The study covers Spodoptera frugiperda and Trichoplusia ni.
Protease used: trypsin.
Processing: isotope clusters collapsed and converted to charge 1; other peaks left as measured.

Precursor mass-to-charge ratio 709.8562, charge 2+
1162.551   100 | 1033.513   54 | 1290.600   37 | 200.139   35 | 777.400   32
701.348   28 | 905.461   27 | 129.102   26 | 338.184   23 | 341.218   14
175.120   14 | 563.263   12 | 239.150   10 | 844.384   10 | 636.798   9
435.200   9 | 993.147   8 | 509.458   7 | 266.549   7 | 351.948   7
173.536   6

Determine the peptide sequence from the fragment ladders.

Precursor at m/z 709.8562 and 2+, hence neutral mass 1417.698 Da.

y ions read from the C-terminal end; the starting point is water plus a proton (19.018):
y1 175.120: +156.102 = R
y3 435.200: +260.080 = a mass that would fit E + M
y4 563.263: +128.063 = Q
y6 777.400: +214.137 = a mass that would fit L/I + T
y7 905.461: +128.061 = Q
y8 1033.513: +128.052 = Q
y9 1162.551: +129.038 = E
y10 1290.600: +128.049 = Q
What remains between the final y ion and the whole peptide (MH+)? 128.11 = K

Putting the steps together: KQEQQ[214.137 Da]Q[260.080 Da]R. This is not a full sequence.

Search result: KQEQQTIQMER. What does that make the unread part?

214.137 Da is TI, whose residues add up to 214.132.
260.080 Da is ME, whose residues add up to 260.083.
Whole peptide: calculated 1417.698 Da, measured 1417.698.

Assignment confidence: 0.99
Ion assignments:
m/z 175.120: y1 +R
m/z 435.200: y3 +ME
m/z 563.263: y4 +Q
m/z 777.400: y6 +TI
m/z 905.461: y7 +Q
m/z 1033.513: y8 +Q
m/z 1162.551: y9 +E
m/z 1290.600: y10 +Q
m/z 636.798: y10-H2O++
m/z 239.150: b2-H2O
m/z 701.348: precursor-NH3++